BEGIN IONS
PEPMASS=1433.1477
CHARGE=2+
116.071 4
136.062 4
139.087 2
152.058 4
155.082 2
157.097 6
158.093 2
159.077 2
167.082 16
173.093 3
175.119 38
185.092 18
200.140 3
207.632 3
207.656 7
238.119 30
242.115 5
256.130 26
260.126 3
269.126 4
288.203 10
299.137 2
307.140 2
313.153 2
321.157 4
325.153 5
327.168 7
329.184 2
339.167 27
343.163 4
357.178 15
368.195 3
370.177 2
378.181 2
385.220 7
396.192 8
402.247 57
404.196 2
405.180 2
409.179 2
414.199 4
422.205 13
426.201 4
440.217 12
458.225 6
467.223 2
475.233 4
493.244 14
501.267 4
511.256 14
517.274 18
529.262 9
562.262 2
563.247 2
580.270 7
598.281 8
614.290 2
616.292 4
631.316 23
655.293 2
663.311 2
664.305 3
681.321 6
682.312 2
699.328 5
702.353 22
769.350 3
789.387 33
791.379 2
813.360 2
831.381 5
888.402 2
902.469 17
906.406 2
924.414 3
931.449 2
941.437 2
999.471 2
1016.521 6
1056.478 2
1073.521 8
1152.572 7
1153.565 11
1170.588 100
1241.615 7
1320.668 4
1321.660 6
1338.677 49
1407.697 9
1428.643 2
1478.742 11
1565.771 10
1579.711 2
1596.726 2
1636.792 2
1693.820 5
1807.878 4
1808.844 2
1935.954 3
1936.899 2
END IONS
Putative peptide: unidentified
Measured neutral mass: 2864.281 Da

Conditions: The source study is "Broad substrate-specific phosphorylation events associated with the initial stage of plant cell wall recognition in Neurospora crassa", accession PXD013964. The sample is from Neurospora crassa. Conditions of this sample: strain: FGSC 2489; genotype: wild type; medium: Vogel's salts, pre-grown on 2% sucrose; treatment: no carbon; time: 1 hour; extract: IMAC phosphopeptide enrichment. Instrument: Q Exactive.